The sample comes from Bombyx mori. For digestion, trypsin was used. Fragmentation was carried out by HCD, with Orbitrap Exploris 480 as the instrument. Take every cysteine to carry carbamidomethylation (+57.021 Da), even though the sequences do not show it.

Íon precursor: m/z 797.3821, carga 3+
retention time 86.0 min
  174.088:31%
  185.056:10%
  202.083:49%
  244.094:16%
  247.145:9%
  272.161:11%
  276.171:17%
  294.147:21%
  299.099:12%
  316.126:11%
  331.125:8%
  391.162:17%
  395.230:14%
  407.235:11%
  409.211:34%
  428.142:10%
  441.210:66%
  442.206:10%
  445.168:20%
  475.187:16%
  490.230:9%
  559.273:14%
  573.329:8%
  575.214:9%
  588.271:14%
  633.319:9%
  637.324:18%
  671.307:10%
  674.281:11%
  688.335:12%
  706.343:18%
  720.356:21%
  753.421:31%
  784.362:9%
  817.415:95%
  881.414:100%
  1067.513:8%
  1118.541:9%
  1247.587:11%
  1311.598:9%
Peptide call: NSNEFVIFKEDSVPM[Oxidation]TEIM[Oxidation]K
Match probability: 99%
Not ruled out: -
Calculated mass: 2389.1182 Da; Intensity explained: 81%; Backbone bonds with an ion: 9 of 19; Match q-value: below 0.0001; Measured neutral mass: 2389.124 Da; Order not shown by the fragments: N1-S2, F5-D11, S12-V13, T16-E17, M19-K20
Annotated peaks:
| m/z | ion |
|---|---|
| 174.088 | a2+ |
| 185.056 | b2-NH3+ |
| 202.083 | b2+ |
| 244.094 | internal NE |
| 247.145 | internal FV |
| 276.171 | internal FK |
| 294.147 | y2+ |
| 299.099 | b3-NH3+ |
| 316.126 | b3+ |
| 331.125 | internal SNE |
| 391.162 | internal NEF |
| 407.235 | y3+ |
| 409.211 | y7-CH4SO++ |
| 428.142 | b4-NH3+ |
| 441.210 | y7++ |
| 445.168 | b4+ |
| 475.187 | internal PM[Oxidation]TE |
| 490.230 | internal NEFV |
| 573.329 | y5-CH4SO+ |
| 575.214 | b5-NH3+ |
| 588.271 | internal PM[Oxidation]TEI |
| 637.324 | y5+ |
| 674.281 | b6-NH3+ |
| 784.362 | y6+ |
| 817.415 | y7-CH4SO+ |
| 881.414 | y7+ |
| 1067.513 | y9+ |
| 1118.541 | y10-CH4SO+ |
| 1247.587 | y11-CH4SO+ |